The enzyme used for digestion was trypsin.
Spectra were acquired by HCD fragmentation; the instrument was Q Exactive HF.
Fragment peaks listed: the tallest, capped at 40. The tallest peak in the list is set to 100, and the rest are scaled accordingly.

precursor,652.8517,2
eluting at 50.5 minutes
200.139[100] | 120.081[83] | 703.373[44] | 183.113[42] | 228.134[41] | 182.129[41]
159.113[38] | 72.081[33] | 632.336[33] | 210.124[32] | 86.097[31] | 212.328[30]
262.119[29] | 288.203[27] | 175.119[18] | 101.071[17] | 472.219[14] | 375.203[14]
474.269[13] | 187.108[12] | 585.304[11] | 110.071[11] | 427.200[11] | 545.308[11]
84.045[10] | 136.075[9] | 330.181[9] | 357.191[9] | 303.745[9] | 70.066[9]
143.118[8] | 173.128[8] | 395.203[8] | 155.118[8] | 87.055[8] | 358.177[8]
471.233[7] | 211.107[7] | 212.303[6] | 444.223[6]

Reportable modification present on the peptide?
No, none.

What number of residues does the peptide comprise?
It has 12 residues.

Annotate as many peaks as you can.
175.12 = y1 +R; 288.20 = y2 +L; 474.27 = y4 +GE; 545.31 = y5 +A; 632.34 = y6 +S; 703.37 = y7 +A; 228.13 = b2 +QV; 375.20 = b3 +F; 210.12 = b2-H2O; 211.11 = b2-NH3; 357.19 = b3-H2O; 358.18 = b3-NH3; 471.23 = b4-H2O; 472.22 = b4-NH3; 585.30 = b5-NH3; 101.07 = a1; 200.14 = a2; 262.12 = internal FN; 72.08 = imm. V; 84.05 = imm. E-H2O; 86.10 = imm. L/I; 87.06 = imm. N; 120.08 = imm. F

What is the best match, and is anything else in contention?
  QVFNLASAGELR, confident

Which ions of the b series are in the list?
b2 and b3.